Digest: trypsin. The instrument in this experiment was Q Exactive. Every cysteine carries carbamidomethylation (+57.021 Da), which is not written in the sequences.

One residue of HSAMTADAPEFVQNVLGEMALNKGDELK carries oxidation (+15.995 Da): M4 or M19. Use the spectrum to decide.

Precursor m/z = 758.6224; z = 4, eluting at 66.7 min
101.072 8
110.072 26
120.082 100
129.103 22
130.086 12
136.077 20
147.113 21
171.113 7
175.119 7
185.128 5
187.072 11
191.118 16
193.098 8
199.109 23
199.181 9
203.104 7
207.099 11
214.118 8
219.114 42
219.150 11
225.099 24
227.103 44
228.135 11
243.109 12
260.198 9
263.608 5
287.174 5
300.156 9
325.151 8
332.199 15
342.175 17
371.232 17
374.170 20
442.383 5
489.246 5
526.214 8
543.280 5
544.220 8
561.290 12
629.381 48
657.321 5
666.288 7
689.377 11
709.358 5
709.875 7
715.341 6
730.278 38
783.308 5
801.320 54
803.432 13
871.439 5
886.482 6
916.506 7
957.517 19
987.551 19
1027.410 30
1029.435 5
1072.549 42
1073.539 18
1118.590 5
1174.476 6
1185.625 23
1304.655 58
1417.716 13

The modification is located at M4, i.e. HSAM[Oxidation]TADAPEFVQNVLGEMALNKGDELK. A modification at M4 accounts for b7 at 730.278, b8 at 801.320 and y12 at 1304.655, whereas one at M19 does not.

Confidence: very strong, 99%
Assignments:
101.072,imm Q
110.072,imm H
120.082,imm F
129.103,y1-H2O
130.086,y1-NH3
147.113,y1
171.113,internal LG
185.128,internal AL
187.072,internal AD
199.109,internal PE-CO
214.118,internal NV
225.099,b2
227.103,internal PE
228.135,internal VQ
243.109,internal QN
260.198,y2
263.608,b5-H2O++
300.156,internal LGE
371.232,y3-H2O
374.170,internal PEF
489.246,internal FVQN
526.214,b5-H2O
543.280,y5-H2O
544.220,b5
561.290,y5
666.288,b7-CH4SO
689.377,y6
715.341,internal PEFVQN
730.278,b7
783.308,b8-H2O
801.320,b8
803.432,y7
871.439,y16-NH3++
916.506,y8
987.551,y9
1027.410,b10
1118.590,y10
1174.476,b11
1304.655,y12
Looks chimeric with: FALIDAEQPPFIR, charge 2, m/z 758.91; its peaks: y1 175.119, b2 219.114, b3 332.199, y5 629.381, y7 886.482, y8 957.517, y9 1072.549, y10 1185.625